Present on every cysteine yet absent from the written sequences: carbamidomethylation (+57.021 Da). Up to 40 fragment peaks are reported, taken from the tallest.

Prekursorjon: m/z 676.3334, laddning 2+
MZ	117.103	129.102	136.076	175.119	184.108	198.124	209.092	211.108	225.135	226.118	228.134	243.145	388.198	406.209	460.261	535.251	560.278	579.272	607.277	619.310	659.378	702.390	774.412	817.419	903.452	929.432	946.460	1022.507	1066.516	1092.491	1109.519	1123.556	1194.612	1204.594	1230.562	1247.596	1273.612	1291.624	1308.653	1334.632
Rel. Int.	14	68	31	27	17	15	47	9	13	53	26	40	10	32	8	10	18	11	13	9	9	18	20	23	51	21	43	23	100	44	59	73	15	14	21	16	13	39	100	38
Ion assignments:
m/z 136.08: Imm-Y
m/z 175.12: y1
m/z 225.14: b2-H2O
m/z 226.12: b2-NH3
m/z 243.15: b2
m/z 388.20: b3-H2O
m/z 406.21: b3
m/z 460.26: y3
m/z 535.25: b4
m/z 619.31: y9++
m/z 702.39: y5
m/z 817.42: y6
m/z 929.43: y7-NH3
m/z 946.46: y7
m/z 1092.49: y8-NH3
m/z 1109.52: y8
Shortlist:
#1 NKYEDEINK[Carbamyl]R	90%
PTMs: carbamylation on K9
Calculated mass: 1350.6528 Da
Precursor mass error: -0.4 ppm
Share of listed intensity explained: 36%
Backbone bonds with an ion: 7 of 9
Stretches of unproven order: E6-I7, N8-K9

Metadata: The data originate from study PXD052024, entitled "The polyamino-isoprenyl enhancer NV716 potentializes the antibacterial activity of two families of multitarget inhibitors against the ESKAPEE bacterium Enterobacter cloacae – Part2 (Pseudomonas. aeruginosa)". Sample from Pseudomonas aeruginosa BWHPSA046. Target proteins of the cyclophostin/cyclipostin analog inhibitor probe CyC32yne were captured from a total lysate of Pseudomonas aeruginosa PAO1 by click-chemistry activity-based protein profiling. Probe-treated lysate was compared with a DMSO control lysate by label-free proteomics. Proteolysis was carried out with trypsin. Source instrument: Q Exactive Plus. Fragment m/z values are singly charged equivalents where a charge could be assigned, and as recorded otherwise.